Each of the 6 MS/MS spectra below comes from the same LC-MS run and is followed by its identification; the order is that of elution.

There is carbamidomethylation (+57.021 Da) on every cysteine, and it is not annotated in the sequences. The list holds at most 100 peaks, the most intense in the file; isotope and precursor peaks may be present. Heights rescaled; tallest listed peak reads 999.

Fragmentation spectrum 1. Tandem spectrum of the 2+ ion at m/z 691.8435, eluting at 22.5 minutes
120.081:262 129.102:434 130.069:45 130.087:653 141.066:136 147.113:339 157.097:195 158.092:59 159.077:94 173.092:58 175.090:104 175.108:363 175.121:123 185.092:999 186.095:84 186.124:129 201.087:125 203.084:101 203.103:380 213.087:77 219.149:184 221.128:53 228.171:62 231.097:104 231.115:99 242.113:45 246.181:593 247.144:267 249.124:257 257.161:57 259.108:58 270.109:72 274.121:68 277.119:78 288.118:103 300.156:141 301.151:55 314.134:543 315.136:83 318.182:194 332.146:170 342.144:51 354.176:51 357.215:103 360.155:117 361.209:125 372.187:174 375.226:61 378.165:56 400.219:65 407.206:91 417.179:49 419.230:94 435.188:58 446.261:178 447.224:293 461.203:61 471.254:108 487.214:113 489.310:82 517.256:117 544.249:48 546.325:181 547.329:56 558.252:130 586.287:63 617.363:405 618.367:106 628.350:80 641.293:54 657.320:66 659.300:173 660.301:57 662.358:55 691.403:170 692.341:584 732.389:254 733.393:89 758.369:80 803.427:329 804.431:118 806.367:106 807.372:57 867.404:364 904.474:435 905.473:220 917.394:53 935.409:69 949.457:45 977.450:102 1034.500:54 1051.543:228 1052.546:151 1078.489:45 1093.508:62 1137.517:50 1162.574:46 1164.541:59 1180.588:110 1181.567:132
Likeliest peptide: TTEFTADAGKDVK (prob. 0.99)
Modified residues: none; Precursor error: -0.1 ppm; Explained intensity: 62%; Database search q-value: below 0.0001
Annotation: 147.113: y1, 246.181: y2, 361.209: y3, 546.325: y5, 617.363: y6, 732.389: y7, 803.427: y8, 904.474: y9, 1051.543: y10, 1180.588: y11, 203.103: b2, 332.146: b3, 1137.517: b11, 129.102: y1-H2O, 130.087: y1-NH3, 228.171: y2-H2O, 1162.574: y11-H2O, 185.092: b2-H2O, 314.134: b3-H2O, 461.203: b4-H2O, 175.108: a2, 173.092: int(TA), 186.124: int(GK), 213.087: int(TE-H2O), 221.128: int(FT-CO), 231.097: int(TE), 231.115: int(FT-H2O), 249.124: int(FT), 257.161: int(AGK), 259.108: int(EF-H2O), 270.109: int(TAD-H2O), 277.119: int(EF), 288.118: int(TAD), 301.151: int(GKD), 360.155: int(TEF-H2O), 372.187: int(DAGK), 378.165: int(TEF), 400.219: int(GKDV), 435.188: int(FTAD), 120.081: imm. F, 186.095: b2-H2O+i, 315.136: b3-H2O+i, 547.329: y5+i, 618.367: y6+i, 733.393: y7+i, 804.431: y8+i, 905.473: y9+i, 1052.546: y10+i
Likely also present: MAASRPYAETMR, charge 2, m/z 692.33; its peaks: 175.121: y1, 203.084: b2, 274.121: b3, 407.206: y3, 517.256: b5, 867.404: y7, 977.450: b9

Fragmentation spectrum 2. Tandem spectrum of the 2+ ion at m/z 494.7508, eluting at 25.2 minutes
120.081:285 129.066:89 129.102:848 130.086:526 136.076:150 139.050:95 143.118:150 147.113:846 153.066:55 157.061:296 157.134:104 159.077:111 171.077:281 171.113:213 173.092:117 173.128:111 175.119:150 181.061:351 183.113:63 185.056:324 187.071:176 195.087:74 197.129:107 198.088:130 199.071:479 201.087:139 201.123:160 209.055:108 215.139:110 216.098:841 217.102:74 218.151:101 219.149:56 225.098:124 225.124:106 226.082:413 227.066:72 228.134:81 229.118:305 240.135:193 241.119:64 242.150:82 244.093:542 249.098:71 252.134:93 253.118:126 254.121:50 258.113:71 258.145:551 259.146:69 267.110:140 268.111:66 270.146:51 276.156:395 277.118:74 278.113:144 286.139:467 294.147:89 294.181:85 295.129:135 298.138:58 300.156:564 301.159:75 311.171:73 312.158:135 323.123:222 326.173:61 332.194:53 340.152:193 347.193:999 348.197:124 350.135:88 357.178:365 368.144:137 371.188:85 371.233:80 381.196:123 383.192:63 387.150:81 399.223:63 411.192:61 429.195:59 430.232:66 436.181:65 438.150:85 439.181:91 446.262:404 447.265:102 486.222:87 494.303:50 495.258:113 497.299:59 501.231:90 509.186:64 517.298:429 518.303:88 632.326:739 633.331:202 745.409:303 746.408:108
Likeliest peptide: NELDAVAEK (prob. 0.99)
Modified residues: none; Precursor error: -0.2 ppm; Explained intensity: 62%; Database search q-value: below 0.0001
Annotation: 147.113: y1, 276.156: y2, 347.193: y3, 446.262: y4, 517.298: y5, 632.326: y6, 745.409: y7, 244.093: b2, 357.178: b3, 129.102: y1-H2O, 130.086: y1-NH3, 258.145: y2-H2O, 226.082: b2-H2O, 227.066: b2-NH3, 340.152: b3-NH3, 216.098: a2, 143.118: int(AV-CO), 159.077: int(DA-CO), 171.113: int(AV), 173.092: int(AE-CO), 187.071: int(DA), 201.087: int(AE), 201.123: int(LD-CO), 229.118: int(LD), 242.150: int(AVA), 286.139: int(DAV), 300.156: int(LDA), 399.223: int(LDAV), 429.195: int(ELDA), 217.102: a2+i, 259.146: y2-H2O+i, 301.159: int(LDA)+i, 348.197: y3+i, 447.265: y4+i, 518.303: y5+i, 633.331: y6+i, 746.408: y7+i

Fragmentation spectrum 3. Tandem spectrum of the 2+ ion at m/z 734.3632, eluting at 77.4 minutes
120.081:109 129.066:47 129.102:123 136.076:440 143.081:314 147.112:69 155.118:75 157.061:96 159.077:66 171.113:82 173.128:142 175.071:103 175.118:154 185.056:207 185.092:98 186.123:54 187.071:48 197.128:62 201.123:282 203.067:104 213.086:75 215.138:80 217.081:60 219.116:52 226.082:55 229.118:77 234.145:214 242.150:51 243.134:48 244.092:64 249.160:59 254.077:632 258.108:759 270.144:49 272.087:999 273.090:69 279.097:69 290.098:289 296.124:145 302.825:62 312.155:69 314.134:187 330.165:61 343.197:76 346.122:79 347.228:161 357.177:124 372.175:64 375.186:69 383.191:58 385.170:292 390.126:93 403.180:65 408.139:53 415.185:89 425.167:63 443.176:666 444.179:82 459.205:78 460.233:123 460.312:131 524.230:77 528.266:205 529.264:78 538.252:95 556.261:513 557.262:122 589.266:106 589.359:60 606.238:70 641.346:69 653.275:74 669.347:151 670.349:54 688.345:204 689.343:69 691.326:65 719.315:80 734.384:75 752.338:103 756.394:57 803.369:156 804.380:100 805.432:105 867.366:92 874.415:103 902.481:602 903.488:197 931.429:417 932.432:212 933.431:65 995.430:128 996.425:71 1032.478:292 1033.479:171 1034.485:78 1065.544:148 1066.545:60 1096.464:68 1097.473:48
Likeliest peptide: DSSLYPSEEIISK (prob. 0.99)
Modified residues: none; Precursor error: -1.5 ppm; Explained intensity: 45%; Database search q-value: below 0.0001
Annotation: 147.112: y1, 234.145: y2, 347.228: y3, 460.312: y4, 589.359: y5, 805.432: y7, 902.481: y8, 1065.544: y9, 203.067: b2, 290.098: b3, 403.180: b4, 129.102: y1-H2O, 185.056: b2-H2O, 272.087: b3-H2O, 385.170: b4-H2O, 175.071: a2, 375.186: a4, 296.124: int(PSE-H2O), 314.134: int(PSE), 346.122: int(SEE), 372.175: int(EEI), 443.176: int(PSEE), 459.205: int(SEEI), 556.261: int(PSEEI), 669.347: int(PSEEII), 136.076: imm. Y, 273.090: b3-H2O+i, 444.179: int(PSEE)+i, 557.262: int(PSEEI)+i, 670.349: int(PSEEII)+i, 903.488: y8+i, 1066.545: y9+i
Likely also present: AADLTGADVEAM[Oxidation]MR, charge 2, m/z 733.83; its peaks: 143.081: b2, 175.118: y1, 258.108: b3, 524.230: y4, 529.264: b6, 653.275: y5, 752.338: y6, 867.366: y7, 995.430: y9

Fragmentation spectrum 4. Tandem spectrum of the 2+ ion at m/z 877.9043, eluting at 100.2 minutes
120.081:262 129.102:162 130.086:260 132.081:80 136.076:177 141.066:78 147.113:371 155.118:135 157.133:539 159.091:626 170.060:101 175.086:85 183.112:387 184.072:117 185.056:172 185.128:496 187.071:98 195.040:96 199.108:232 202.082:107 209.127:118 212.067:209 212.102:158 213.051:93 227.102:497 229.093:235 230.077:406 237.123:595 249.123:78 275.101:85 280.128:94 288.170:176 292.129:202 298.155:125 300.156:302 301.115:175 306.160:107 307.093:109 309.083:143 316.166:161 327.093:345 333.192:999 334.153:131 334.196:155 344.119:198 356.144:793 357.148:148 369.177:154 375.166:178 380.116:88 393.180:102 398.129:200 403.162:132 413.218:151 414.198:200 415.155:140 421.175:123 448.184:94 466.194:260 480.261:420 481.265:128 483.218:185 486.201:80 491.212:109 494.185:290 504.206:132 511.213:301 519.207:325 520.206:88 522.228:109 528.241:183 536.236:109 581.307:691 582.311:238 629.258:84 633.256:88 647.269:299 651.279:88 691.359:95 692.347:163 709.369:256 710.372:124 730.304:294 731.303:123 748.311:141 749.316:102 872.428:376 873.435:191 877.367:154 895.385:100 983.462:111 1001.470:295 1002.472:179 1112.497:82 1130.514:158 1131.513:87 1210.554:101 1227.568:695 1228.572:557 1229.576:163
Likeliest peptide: LADNNPEEYQTFWK (prob. 0.99)
Modified residues: none; Precursor error: -0.4 ppm; Explained intensity: 68%; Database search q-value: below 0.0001
Annotation: 147.113: y1, 333.192: y2, 480.261: y3, 581.307: y4, 709.369: y5, 872.428: y6, 1001.470: y7, 1130.514: y8, 1227.568: y9, 185.128: b2, 300.156: b3, 414.198: b4, 528.241: b5, 129.102: y1-H2O, 130.086: y1-NH3, 316.166: y2-NH3, 691.359: y5-H2O, 983.462: y7-H2O, 1112.497: y8-H2O, 511.213: b5-NH3, 157.133: a2, 187.071: int(AD), 199.108: int(PE-CO), 202.082: int(DN-CO), 212.102: int(NP), 227.102: int(PE), 229.093: int(NN), 230.077: int(DN), 249.123: int(TF), 292.129: int(YQ), 301.115: int(ADN), 306.160: int(FW-CO), 334.153: int(FW), 344.119: int(DNN), 356.144: int(PEE), 415.155: int(ADNN), 519.207: int(PEEY), 647.269: int(PEEYQ), 748.311: int(PEEYQT), 120.081: imm. F, 136.076: imm. Y, 159.091: imm. W, 334.196: y2+i, 357.148: int(PEE)+i, 481.265: y3+i, 520.206: int(PEEY)+i, 582.311: y4+i, 710.372: y5+i, 749.316: int(PEEYQT)+i, 873.435: y6+i, 1002.472: y7+i, 1131.513: y8+i, 1228.572: y9+i, 1229.576: y9+2i

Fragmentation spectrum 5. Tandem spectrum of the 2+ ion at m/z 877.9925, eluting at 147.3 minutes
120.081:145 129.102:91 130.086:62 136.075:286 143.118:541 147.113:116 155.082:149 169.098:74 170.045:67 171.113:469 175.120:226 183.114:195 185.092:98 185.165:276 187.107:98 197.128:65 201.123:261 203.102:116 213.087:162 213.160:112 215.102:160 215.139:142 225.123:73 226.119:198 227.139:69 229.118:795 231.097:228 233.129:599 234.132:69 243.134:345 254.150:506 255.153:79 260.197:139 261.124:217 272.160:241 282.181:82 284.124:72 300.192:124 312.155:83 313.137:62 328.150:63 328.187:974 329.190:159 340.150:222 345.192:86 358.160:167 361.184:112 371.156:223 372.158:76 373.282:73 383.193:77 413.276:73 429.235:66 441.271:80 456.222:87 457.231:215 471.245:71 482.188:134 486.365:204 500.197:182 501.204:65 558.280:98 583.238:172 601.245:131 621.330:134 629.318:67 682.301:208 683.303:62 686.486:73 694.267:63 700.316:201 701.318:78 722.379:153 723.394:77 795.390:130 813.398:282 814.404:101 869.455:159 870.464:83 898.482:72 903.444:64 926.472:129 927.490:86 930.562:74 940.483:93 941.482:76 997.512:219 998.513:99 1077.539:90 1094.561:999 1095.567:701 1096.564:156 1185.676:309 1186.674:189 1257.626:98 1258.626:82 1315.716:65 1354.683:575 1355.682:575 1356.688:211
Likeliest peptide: IDVIEPSADETVLIIK (prob. 0.99)
Modified residues: none; Precursor error: -0.5 ppm; Explained intensity: 20%; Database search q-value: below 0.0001
Annotation: 147.113: y1, 260.197: y2, 373.282: y3, 486.365: y4, 686.486: y6, 930.562: y8, 1185.676: y11, 229.118: b2, 328.187: b3, 441.271: b4, 129.102: y1-H2O, 130.086: y1-NH3, 201.123: a2, 300.192: a3, 413.276: a4, 329.190: b3+i, 1186.674: y11+i
Likely also present: AVTEPYPGAFTFLGER, charge 2, m/z 877.94; its peaks: 171.113: b2, 175.120: y1, 272.160: b3, 361.184: y3, 722.379: y6, 869.455: y7, 940.483: y8, 997.512: y9, 1094.561: y10, 1257.626: y11, 1354.683: y12

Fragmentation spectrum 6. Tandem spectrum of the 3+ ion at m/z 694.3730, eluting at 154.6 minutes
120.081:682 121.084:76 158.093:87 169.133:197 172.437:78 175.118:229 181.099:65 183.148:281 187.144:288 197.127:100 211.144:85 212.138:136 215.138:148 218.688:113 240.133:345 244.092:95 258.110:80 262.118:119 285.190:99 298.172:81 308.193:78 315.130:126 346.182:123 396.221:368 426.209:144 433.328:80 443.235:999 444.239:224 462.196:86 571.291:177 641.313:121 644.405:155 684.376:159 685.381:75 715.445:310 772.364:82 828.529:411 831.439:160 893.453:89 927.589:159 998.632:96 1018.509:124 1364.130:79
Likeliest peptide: ITPIGQPVTLDDFLQPGNR (prob. 0.90)
Modified residues: none; Precursor error: +0.9 ppm; Explained intensity: 58%; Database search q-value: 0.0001
Annotation: 175.118: y1, 346.182: y3, 443.235: y4, 571.291: y5, 684.376: y6, 831.439: y7, 215.138: b2, 158.093: y1-NH3, 426.209: y4-NH3, 197.127: b2-H2O, 187.144: a2, 183.148: int(PI-CO), 211.144: int(PI), 396.221: int(PIGQ), 641.313: int(PVTLDD), 120.081: imm. F, 121.084: imm. F+i, 444.239: y4+i, 685.381: y6+i
Likely also present: FGGEAVLAGSIIVR, charge 2, m/z 694.90; its peaks: 262.118: b3, 462.196: b5, 644.405: y6, 715.445: y7, 828.529: y8, 927.589: y9, 998.632: y10

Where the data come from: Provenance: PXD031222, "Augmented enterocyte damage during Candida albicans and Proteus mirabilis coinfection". The study's record names Candida albicans and Proteus mirabilis HI4320. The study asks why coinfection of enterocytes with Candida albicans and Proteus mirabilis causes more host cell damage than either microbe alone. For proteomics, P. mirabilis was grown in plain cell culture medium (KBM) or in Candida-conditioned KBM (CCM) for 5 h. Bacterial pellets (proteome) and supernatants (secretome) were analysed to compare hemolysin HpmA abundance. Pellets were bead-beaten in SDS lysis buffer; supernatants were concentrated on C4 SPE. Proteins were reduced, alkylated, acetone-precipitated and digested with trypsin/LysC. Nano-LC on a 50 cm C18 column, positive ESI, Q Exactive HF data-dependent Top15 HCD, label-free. Recorded for this sample: strain: HI4320; medium: KBM cell culture medium; treatment: none (unconditioned medium); time: 5 h. The peptides result from digestion with trypsin. Spectra were acquired on Q Exactive HF.